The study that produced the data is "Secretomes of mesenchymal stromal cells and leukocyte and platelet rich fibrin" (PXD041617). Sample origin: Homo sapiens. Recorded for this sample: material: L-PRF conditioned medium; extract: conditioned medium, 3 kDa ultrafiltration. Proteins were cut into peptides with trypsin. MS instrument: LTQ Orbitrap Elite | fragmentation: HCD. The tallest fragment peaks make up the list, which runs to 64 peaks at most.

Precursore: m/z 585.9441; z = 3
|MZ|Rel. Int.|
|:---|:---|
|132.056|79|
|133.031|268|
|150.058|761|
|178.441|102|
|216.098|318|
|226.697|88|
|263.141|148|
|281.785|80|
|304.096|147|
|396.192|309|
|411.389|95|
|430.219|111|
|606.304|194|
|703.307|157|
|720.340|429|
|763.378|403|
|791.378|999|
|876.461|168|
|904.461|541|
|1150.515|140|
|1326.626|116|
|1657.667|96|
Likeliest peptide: YRGTAGNALMDGASQLM [high]
Modified residues: none
Molecular formula: C72H118N22O25S2
Intensity explained: 80%
Cleavages seen: 6 of 16
Observed mass: 1754.810 Da
Ion assignments:
791.378	b8
150.058	y1
904.461	b9
720.340	b7
763.378	a8
216.098	SQ internal
396.192	b8 2+
606.304	b6
876.461	a9
703.307	b7-NH3
263.141	y2
304.096	MDG internal